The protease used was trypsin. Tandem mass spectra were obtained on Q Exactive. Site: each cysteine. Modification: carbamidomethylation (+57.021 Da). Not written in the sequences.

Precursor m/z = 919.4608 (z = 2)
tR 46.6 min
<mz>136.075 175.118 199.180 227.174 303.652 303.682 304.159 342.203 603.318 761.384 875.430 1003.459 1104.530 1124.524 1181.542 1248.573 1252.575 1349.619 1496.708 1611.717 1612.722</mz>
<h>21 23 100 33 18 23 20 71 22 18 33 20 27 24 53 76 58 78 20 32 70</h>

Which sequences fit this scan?
LIDFTGSTQNGTWLER (confidence 0.99)

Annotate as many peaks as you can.
175.118 y1, 304.159 y2, 603.318 y4, 761.384 y6, 875.430 y7, 1104.530 y9, 1248.573 y11, 1349.619 y12, 1496.708 y13, 1611.717 y14, 227.174 b2, 342.203 b3, 199.180 a2

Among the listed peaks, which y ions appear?
y1, y2, y4, y6, y7, y9, y11, y12, y13 and y14.

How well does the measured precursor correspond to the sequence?
The computed m/z is 919.4576; the error is therefore +3.5 ppm.